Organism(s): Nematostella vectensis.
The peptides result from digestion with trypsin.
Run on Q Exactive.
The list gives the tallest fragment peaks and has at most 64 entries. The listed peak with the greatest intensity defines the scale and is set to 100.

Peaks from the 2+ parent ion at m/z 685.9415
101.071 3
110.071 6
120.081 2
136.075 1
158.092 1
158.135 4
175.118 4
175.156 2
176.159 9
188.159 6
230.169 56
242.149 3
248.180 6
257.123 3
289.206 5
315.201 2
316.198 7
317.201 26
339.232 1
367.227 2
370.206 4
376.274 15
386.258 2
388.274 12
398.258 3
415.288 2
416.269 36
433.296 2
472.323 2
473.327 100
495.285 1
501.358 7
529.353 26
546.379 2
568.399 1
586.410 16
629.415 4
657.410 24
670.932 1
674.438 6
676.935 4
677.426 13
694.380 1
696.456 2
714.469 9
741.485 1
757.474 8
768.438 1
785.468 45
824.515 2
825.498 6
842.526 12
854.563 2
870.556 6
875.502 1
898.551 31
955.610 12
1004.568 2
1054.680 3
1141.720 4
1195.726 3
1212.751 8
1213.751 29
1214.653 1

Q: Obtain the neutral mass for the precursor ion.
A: Neutral mass = 2 × (m/z − 1.00728) = 1369.868 Da.

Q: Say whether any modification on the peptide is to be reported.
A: The answer is yes: a TMT 6/10/11-plex tag on the N-terminus and a TMT 6/10/11-plex tag on K8.

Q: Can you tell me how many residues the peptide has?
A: 8 residues.

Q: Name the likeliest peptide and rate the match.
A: (tmt)-SVIQQLPK(tmt)
Assignment confidence: confident
Other candidates: -

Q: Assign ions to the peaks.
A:
  101.07 Imm-Q
  230.17 cleaved tag
  242.15 int(IQ)
  257.12 int(QQ)
  289.21 a1
  317.20 b1
  370.21 int(IQQ)
  376.27 y1
  388.27 a2
  398.26 b2-H2O
  416.27 b2
  473.33 y2
  501.36 a3
  529.35 b3
  568.40 y3-H2O
  586.41 y3
  629.42 a4
  657.41 b4
  676.94 parent-H2O²⁺
  677.43 parent-NH3²⁺
  696.46 y4-H2O
  714.47 y4
  757.47 a5
  768.44 b5-NH3
  785.47 b5
  825.50 y5-NH3
  842.53 y5
  870.56 a6
  898.55 b6
  955.61 y6
  1054.68 y7

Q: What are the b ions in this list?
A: b1, b2, b3, b4, b5 and b6.